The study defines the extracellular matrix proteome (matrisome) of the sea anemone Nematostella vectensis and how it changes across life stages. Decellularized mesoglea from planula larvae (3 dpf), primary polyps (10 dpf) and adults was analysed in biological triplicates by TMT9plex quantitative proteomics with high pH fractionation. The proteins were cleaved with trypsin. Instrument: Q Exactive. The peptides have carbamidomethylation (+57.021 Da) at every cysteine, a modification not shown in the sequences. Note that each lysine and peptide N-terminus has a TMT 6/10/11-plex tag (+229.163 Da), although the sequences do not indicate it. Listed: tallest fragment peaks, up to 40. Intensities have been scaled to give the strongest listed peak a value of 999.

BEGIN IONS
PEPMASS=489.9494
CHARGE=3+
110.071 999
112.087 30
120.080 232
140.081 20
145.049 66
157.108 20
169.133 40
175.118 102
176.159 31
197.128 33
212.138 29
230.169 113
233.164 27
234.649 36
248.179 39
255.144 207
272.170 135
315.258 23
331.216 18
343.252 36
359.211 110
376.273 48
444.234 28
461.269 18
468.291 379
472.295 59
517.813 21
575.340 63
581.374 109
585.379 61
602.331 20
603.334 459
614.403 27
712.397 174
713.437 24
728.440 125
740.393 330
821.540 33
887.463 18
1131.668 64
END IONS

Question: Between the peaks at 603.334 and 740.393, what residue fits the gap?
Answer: The gap comes to 137.059. The residue that fits is histidine (H), residue mass 137.059.

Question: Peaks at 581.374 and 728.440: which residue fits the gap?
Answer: Spacing 147.066 -> phenylalanine (F), residue mass 147.068.

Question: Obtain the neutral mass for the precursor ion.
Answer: Neutral mass = 3 × (m/z − 1.00728) = 1466.826 Da.

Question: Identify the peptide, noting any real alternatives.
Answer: EMLHFLPVPR (almost certain)

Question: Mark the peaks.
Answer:
110.071: Imm-H
112.087: Imm-R-NH3
120.080: Imm-F
157.108: y1-H2O+
169.133: internal PV-CO
175.118: y1+
197.128: internal PV
230.169: tag ion
234.649: y4++
255.144: y2-NH3+
272.170: y2+
331.216: a1+
359.211: b1+
444.234: b5++
468.291: y4+
575.340: a3+
581.374: y5+
603.334: b3+
712.397: a4+
728.440: y6+
740.393: b4+
887.463: b5+

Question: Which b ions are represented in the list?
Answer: b1, b3, b4 and b5.

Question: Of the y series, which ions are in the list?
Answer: y1, y2, y4, y5 and y6.

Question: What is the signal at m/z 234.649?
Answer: What appears at m/z 234.649 is y4++, namely the last 4 residues (PVPR), charge 2+.